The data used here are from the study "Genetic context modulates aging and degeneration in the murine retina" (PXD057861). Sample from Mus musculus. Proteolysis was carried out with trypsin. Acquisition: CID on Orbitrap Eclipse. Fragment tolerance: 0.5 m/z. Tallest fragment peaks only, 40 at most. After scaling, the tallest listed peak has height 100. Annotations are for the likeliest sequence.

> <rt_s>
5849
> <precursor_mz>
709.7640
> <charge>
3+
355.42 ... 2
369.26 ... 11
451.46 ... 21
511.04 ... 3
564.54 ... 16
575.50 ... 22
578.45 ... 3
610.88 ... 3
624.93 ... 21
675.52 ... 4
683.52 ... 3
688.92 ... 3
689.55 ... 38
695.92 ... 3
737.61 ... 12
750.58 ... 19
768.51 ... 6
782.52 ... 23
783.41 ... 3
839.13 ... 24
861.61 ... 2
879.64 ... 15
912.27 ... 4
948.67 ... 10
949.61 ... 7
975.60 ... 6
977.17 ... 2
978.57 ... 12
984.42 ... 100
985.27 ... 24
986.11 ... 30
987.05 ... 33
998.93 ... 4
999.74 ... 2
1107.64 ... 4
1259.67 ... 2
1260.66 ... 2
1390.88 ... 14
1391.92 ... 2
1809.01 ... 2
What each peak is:
- y1, 451.46
- y2, 564.54
- y3, 750.58
- y4, 879.64
- y5, 978.57
- y6, 1107.64
- y8, 1390.88
- y8(2+), 695.92
- b1, 737.61
- b1(2+), 369.26
- b3(2+), 511.04
- b4(2+), 575.50
- b5(2+), 624.93
- b6(2+), 689.55
- b7(2+), 782.52
- b8(2+), 839.13
- y4-H2O, 861.61
- y8 isotope, 1391.92
Sequences that fit:
1. (tmtpro)-K(tmtpro)PWEVEWLK(tmtpro) (secure, 99%)
Mods: a TMTpro tag on the N-terminus, a TMTpro tag on K1 and a TMTpro tag on K9; Error: -0.4 ppm; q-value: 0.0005; Protein match: Aryl-hydrocarbon-interacting protein-like 1 (Aipl1, Q924K1); Protein positions: 216-224; Peptide ends: one end was not made by the enzyme